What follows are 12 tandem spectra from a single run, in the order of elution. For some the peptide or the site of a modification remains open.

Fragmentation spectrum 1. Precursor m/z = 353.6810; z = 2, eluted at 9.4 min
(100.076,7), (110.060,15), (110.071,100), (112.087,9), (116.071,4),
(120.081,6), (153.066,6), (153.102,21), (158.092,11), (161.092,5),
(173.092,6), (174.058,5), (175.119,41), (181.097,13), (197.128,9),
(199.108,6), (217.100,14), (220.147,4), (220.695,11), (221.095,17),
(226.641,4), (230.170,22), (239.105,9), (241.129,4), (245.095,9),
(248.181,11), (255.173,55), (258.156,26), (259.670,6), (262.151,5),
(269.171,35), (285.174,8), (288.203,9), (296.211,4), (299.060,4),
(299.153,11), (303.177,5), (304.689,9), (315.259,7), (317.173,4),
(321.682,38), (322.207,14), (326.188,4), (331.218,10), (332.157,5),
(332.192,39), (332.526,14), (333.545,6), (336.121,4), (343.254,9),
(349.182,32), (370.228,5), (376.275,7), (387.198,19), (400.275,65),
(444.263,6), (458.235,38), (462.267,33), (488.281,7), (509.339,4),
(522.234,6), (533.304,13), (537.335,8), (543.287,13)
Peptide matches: none found
Neutral mass: 705.347 Da

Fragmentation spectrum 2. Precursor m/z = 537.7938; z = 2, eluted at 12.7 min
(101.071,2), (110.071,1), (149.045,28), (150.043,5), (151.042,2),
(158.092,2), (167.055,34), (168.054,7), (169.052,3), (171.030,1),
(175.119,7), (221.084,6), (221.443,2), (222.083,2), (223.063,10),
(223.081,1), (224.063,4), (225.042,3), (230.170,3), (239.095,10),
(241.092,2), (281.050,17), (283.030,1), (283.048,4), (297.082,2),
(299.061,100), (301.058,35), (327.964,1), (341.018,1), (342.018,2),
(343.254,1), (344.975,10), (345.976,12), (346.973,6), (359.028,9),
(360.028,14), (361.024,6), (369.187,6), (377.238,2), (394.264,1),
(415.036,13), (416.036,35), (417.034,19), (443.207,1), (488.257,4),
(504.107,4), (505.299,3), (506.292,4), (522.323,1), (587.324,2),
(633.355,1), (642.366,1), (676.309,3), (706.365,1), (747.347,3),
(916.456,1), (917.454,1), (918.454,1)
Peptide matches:
1. [+229.1629]-LEDANGAR (0.25)
2. another sequence or form (0.75)
Neutral mass: 1073.573 Da
Annotated peaks:
158.092	y(1)-NH3
175.119	y(1)
230.170	intact tag
343.254	b(1)
488.257	y(5)
587.324	b(3)

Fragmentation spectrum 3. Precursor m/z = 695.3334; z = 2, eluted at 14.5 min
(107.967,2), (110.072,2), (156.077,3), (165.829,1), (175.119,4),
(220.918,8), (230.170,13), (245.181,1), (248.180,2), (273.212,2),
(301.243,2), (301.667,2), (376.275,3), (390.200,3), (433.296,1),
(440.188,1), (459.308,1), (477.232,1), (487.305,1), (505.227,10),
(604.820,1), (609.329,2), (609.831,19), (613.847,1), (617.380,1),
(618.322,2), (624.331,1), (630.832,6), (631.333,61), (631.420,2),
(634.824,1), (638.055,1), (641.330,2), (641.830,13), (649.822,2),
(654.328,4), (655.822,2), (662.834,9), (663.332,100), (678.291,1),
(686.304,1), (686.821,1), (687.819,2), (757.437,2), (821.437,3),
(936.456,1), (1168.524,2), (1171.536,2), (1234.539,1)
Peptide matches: not identified
Neutral mass: 1388.652 Da

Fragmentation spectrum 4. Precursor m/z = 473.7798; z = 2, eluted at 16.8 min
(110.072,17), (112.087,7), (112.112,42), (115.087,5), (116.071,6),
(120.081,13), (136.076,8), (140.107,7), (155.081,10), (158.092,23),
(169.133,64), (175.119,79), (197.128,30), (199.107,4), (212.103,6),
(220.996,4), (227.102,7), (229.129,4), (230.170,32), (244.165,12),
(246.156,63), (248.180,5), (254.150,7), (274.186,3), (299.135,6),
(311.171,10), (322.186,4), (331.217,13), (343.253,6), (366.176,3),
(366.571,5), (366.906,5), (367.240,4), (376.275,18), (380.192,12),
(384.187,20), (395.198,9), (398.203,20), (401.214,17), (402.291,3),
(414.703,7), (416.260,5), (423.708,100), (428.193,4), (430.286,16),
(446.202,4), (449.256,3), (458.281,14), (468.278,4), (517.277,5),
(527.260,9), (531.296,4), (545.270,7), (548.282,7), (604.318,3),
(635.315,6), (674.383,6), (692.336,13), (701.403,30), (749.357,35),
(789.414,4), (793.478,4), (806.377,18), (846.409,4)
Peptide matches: no peptide assigned
Neutral mass: 945.545 Da

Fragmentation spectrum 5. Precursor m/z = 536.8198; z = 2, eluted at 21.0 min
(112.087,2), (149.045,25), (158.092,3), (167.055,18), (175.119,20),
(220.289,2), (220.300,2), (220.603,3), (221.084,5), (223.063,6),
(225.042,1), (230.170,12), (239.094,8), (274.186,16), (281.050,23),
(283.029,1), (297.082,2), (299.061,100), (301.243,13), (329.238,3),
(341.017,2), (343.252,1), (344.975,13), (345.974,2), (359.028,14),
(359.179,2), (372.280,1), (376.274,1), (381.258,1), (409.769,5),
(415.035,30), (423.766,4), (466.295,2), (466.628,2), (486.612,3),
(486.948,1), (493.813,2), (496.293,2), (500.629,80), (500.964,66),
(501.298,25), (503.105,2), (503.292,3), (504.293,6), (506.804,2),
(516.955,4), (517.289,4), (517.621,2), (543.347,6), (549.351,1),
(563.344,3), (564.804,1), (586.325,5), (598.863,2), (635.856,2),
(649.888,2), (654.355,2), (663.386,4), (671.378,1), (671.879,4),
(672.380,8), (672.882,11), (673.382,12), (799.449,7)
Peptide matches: no confident match
Neutral mass: 1071.625 Da

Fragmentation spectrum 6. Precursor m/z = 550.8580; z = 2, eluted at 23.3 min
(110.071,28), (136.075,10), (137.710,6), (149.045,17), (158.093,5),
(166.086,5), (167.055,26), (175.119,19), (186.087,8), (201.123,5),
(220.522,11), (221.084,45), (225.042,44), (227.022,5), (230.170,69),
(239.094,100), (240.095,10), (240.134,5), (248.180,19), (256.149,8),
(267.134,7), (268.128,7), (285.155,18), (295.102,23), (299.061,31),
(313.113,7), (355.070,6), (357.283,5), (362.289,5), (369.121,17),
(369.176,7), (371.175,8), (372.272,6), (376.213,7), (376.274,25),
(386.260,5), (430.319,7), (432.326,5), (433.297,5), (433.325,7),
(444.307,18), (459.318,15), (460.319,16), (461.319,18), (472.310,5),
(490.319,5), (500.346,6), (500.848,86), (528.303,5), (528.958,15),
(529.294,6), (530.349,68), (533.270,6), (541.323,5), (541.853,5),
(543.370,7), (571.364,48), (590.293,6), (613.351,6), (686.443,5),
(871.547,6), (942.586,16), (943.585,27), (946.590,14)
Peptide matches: none found
Neutral mass: 1099.701 Da

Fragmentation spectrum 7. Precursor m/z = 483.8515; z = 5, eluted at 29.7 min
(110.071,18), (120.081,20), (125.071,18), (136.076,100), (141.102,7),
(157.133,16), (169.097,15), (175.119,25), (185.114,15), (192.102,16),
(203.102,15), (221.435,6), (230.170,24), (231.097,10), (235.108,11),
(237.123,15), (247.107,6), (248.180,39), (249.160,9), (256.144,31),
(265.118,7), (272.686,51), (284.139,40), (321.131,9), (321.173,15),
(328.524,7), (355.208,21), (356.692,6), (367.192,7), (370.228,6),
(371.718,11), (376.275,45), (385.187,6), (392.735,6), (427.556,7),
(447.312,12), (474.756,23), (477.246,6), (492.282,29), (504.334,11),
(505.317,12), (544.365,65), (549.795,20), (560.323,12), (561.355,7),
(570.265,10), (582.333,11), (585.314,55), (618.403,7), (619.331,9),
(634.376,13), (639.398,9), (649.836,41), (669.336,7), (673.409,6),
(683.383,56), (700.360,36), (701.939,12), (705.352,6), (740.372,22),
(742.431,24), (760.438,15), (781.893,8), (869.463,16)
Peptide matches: unassigned
Neutral mass: 2414.221 Da

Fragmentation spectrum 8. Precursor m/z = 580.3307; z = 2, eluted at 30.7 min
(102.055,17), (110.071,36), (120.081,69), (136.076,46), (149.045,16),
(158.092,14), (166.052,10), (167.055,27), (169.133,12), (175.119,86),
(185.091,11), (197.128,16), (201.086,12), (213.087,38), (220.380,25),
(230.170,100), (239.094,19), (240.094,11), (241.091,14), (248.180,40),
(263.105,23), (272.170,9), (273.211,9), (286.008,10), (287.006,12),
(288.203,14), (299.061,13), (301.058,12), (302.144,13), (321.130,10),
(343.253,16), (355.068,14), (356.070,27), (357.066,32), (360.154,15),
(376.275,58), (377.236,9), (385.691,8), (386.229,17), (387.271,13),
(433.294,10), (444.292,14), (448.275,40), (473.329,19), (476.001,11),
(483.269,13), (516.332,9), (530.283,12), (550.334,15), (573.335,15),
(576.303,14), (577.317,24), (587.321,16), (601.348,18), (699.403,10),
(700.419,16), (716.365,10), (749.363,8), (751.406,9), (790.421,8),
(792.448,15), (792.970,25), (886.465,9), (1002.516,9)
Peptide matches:
1. [+229.1629]-LEDELGVR (0.65)
2. another sequence or form (0.35)
Neutral mass: 1158.647 Da
Annotated peaks:
102.055	E immonium
158.092	y(1)-NH3
175.119	y(1)
230.170	intact tag
343.253	b(1)
444.292	y(4)
573.335	y(5)
587.321	b(3)
716.365	b(4)
886.465	b(6)

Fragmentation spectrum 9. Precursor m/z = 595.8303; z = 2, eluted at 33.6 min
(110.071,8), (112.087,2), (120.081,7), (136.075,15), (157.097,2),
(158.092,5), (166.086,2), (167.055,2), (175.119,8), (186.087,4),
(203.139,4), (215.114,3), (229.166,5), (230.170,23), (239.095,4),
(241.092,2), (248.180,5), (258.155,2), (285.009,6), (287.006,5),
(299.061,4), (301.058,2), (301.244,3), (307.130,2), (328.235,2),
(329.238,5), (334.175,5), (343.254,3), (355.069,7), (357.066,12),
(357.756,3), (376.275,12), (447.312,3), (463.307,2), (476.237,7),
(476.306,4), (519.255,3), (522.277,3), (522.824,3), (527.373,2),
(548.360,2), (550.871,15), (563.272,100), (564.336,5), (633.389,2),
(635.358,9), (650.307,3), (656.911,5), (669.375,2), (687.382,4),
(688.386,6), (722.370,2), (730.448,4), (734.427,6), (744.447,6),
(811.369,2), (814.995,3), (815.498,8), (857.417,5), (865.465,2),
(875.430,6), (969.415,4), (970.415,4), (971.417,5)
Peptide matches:
1. [+229.1629]-TVDADGSIIA (0.25)
2. another sequence or form (0.75)
Neutral mass: 1189.646 Da
Annotated peaks:
203.139	y(2)
230.170	intact tag
857.417	b(7)-H2O
875.430	b(7)

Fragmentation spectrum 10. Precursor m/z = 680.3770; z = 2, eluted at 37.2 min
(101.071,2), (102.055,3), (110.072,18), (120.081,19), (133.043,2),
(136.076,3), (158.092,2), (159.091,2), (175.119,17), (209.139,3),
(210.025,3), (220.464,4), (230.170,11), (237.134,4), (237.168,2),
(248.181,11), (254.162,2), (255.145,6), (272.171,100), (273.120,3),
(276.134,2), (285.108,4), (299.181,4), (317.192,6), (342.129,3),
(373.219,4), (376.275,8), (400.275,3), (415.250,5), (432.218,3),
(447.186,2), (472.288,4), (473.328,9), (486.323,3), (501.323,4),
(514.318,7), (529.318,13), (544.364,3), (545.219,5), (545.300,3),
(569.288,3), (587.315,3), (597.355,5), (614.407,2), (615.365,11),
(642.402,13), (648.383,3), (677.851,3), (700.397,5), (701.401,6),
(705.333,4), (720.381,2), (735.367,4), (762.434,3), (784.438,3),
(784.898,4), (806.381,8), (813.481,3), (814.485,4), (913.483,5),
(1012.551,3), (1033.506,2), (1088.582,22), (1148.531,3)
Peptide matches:
1. [+229.1629]-GLELPAYDPR (0.65)
2. another sequence or form (0.35)
Neutral mass: 1358.739 Da
Annotated peaks:
102.055	E immonium
136.076	Y immonium
158.092	y(1)-NH3
175.119	y(1)
230.170	intact tag
254.162	y(2)-H2O
255.145	y(2)-NH3
272.171	y(2)
400.275	b(2)
447.186	internal PAYD
501.323	a(3)
529.318	b(3)
614.407	a(4)
642.402	b(4)
1088.582	b(8)

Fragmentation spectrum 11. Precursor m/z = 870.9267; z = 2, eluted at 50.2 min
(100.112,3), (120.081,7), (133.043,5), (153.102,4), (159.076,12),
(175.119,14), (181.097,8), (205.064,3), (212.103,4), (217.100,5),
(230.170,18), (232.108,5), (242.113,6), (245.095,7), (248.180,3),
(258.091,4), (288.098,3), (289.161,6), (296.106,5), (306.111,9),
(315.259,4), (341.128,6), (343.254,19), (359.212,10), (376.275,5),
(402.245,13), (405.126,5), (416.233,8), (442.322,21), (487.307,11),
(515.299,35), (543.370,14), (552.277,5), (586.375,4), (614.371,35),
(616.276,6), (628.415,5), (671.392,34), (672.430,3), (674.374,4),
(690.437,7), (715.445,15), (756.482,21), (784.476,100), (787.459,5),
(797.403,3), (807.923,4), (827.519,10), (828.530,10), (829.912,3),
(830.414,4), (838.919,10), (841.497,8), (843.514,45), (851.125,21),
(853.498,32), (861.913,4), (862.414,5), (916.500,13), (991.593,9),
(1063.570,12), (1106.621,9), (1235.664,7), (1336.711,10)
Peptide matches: no peptide assigned
Neutral mass: 1739.839 Da

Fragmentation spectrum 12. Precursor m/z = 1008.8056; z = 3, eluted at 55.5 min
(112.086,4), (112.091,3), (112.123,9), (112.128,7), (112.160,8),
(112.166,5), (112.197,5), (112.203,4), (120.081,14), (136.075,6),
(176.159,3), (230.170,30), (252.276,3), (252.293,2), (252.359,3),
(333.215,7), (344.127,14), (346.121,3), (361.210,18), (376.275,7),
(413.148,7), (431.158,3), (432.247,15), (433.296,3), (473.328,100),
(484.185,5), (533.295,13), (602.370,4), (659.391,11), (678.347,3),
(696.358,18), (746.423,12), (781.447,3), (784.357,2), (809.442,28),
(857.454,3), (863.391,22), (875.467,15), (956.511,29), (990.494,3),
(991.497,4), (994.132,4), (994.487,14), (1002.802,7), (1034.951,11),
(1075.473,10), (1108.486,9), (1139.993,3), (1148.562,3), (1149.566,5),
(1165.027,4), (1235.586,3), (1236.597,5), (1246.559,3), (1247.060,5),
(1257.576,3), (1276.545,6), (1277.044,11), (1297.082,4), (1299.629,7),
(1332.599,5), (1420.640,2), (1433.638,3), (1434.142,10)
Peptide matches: unidentified
Neutral mass: 3023.395 Da

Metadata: Taxonomy: Oceanidesulfovibrio marinus. Recorded for this sample: run type: fraction series; strain: CS1; material: cells. The digestion used trypsin. MS instrument: Q Exactive Plus | fragmentation: HCD.